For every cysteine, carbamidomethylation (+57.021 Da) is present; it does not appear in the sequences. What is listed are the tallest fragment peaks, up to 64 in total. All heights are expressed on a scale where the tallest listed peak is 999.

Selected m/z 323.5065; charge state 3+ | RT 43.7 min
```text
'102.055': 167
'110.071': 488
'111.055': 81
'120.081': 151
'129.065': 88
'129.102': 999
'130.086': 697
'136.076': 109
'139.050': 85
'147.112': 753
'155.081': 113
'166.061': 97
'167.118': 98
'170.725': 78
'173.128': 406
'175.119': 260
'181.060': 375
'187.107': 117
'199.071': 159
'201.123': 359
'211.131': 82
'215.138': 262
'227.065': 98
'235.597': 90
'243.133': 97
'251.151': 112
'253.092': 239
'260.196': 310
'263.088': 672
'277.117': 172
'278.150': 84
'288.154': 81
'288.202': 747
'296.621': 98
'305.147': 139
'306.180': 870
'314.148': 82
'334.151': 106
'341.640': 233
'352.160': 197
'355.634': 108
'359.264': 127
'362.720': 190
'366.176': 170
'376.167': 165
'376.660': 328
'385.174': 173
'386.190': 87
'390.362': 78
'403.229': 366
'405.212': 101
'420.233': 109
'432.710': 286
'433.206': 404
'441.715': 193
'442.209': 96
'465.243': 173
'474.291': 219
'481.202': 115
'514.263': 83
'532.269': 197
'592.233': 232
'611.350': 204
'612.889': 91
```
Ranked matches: {"EDIHDVLK": "high, 99%"}
Formula: C42H69N11O15 | Error: +0.2 ppm | Cleavages seen: 7 of 7 | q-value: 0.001
Ion assignments:
  129.102 y1-18
  306.180 y5^2+
  147.112 y1
  130.086 y1-17
  110.071 immonium H
  260.196 y2
  592.233 b5-18
  474.291 y4
  611.350 y5
  352.160 int. HDV
  362.720 y6^2+
  465.243 int. IHDV
  366.176 int. DIH
  102.055 a1
  359.264 y3
  481.202 int. DIHD
  420.233 y7^2+
  227.065 b2-18
  296.621 b5-18^2+

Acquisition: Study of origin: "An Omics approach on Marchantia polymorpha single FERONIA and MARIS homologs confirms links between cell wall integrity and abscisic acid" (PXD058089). The sample analysed here came from Marchantia polymorpha. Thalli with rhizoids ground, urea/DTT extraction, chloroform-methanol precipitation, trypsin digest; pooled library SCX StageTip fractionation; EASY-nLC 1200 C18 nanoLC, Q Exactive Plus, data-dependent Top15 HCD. Recorded for this sample: run type: fraction series; material: thallus with rhizoids; pooled conditions: Tak-1, Tak-2, Mpfer-1, Mpmri-1; extract: strong cation exchange fractionation; fraction: SCX fraction 6. Enzyme used for proteolysis: trypsin. The peptide ions were fragmented by HCD; the mass spectrometer was Q Exactive Plus.